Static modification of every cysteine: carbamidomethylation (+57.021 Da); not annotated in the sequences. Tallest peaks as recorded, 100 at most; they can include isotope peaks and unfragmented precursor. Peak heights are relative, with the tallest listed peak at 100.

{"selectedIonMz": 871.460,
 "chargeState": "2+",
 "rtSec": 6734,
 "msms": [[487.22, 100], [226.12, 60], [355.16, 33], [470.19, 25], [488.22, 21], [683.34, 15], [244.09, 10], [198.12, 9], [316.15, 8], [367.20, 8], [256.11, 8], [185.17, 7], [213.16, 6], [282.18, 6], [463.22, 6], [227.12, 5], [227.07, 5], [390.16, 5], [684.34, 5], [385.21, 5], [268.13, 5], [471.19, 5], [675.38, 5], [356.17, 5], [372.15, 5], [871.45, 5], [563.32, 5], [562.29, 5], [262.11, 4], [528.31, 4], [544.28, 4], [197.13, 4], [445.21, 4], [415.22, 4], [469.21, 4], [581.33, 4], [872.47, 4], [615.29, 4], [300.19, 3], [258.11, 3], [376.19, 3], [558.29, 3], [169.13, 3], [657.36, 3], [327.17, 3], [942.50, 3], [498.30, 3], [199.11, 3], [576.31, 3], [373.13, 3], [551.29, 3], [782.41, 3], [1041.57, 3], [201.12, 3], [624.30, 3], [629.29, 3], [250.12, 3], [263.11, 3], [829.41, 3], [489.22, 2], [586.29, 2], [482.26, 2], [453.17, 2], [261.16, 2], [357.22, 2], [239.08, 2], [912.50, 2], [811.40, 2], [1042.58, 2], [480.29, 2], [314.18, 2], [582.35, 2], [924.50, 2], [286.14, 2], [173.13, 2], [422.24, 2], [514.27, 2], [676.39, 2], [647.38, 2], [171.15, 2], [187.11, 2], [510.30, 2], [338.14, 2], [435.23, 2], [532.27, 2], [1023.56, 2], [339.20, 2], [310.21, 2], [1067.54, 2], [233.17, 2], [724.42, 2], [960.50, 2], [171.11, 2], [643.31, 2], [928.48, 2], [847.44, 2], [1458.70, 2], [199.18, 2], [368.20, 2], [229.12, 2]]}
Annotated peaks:
int. VP-CO: 169.13
int. PT-CO: 171.11
int. SL-CO: 173.13
a2: 185.17
int. VS: 187.11
int. VP: 197.13
int. PQ-CO: 198.12
int. PT: 199.11
int. SL: 201.12
b2: 213.16
int. PQ: 226.12
int. PQ iso1: 227.12
int. LD: 229.12
y2-H2O: 244.09
int. QE: 258.11
y2: 262.11
int. DF: 263.11
int. PTS-H2O: 268.13
b3-H2O: 282.18
int. PTS: 286.14
b3: 300.19
int. SLD: 316.15
int. PQE: 355.16
int. PQE iso1: 356.17
y3-H2O: 372.15
int. LDF: 376.19
int. PTSV: 385.21
y3: 390.16
int. VSLD: 415.22
int. PVPQ: 422.24
int. SLDF: 463.22
y4-H2O: 469.21
y4-NH3: 470.19
y4-NH3 iso1: 471.19
int. PTSVP: 482.26
y4: 487.22
y4 iso1: 488.22
y4 iso2: 489.22
b5-H2O: 510.30
b5: 528.31
int. PVPQE: 551.29
int. PTSVPV: 581.33
y5: 586.29
a6: 647.38
b6-H2O: 657.36
b6: 675.38
b6 iso1: 676.39
y6: 683.34
y6 iso1: 684.34
y7: 782.41
b9-H2O: 942.50
b9: 960.50
b10-H2O: 1041.57
b10-H2O iso1: 1042.58
y10: 1067.54
Sequence: IVSLDFPTSVPVPQEN
Conf.: firm
Elemental formula: C79H124N18O26 | Share of listed intensity explained: 78% | Measured neutral mass: 1740.905 Da | Cleavage: one end was not made by the enzyme

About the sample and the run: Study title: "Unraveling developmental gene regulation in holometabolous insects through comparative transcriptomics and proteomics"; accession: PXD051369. Material from Bombyx mori was analysed. Experimental condition: material: whole animal; time: egg, freshly laid (white); stage: egg. The proteins underwent trypsin digestion. Acquired on Orbitrap Exploris 480 with HCD.